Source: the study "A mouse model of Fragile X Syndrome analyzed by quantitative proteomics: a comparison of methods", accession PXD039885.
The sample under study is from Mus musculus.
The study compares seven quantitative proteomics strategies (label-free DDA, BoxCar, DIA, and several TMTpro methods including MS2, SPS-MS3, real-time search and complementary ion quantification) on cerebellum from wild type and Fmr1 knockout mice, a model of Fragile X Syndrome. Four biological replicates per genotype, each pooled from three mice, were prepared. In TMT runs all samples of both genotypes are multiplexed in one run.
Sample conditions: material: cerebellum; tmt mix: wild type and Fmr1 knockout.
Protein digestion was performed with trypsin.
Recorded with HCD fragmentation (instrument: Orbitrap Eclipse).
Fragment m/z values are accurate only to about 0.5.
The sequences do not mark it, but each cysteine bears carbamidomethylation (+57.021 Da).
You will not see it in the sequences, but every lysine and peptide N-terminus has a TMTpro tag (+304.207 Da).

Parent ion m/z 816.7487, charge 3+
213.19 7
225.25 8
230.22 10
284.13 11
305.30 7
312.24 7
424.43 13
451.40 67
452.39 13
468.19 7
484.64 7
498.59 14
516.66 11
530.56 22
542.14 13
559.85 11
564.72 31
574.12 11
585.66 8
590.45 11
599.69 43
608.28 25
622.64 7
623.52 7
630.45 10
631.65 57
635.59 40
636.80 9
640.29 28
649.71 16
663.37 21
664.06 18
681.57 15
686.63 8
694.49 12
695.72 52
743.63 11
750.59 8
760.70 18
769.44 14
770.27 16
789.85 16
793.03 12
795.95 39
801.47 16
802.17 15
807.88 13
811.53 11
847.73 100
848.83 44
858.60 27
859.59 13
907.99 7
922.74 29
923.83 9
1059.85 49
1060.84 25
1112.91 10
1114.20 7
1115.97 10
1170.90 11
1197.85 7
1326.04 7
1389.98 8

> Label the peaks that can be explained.
451.40 = y1 +K | 564.72 = y2 +I | 635.59 = y3 +A | 750.59 = y4 +D | 847.73 = y5 +P | 1059.85 = y7 +PD | 623.52 = b3 +M(ox)NG | 694.49 = b4 +A | 922.74 = b6 +LD | 574.12 = b8++ +HS | 631.65 = b9++ +D | 801.47 = b12++ +QPD | 1170.90 = y8-NH3 | 424.43 = a1 or y5++ | 530.56 = b7++ or y7++ | 686.63 = b10-H2O++ or y10-H2O++ | 695.72 = y10++ or b10++ | 1389.98 = y10 or b10 | 848.83 = y5 isotope | 923.83 = b6 isotope | 1060.84 = y7 isotope

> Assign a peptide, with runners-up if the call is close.
- M(ox)NGALDHSDQPDPDAIK [0.99]

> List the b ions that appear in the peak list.
b3, b4, b6, b8, b9 and b12.